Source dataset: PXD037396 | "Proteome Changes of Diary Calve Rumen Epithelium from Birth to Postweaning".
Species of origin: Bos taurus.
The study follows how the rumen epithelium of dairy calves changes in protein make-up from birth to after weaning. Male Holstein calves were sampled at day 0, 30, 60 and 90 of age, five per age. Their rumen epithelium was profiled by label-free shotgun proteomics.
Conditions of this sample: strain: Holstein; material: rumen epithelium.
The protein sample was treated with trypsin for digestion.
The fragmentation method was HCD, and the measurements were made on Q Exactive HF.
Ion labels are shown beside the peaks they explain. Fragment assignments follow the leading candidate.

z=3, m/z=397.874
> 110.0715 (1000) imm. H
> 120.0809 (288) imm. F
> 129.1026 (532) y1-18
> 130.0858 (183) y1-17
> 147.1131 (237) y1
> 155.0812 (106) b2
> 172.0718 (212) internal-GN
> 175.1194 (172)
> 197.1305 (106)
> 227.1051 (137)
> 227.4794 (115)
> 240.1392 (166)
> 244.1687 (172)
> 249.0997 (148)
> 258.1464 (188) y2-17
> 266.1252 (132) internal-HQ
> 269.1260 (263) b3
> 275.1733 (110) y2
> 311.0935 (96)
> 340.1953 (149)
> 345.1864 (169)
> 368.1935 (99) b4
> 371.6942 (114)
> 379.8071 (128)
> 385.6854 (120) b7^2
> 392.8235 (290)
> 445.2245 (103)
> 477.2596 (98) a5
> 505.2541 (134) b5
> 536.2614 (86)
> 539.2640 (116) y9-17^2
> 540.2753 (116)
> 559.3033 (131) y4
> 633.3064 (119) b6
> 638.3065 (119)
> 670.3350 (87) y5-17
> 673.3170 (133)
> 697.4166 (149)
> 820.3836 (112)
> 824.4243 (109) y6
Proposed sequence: PGNVHQHFQK
Assignment confidence: 0.99
Next best: none
Elemental formula: C53H78N18O14
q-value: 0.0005
Organism: Bos taurus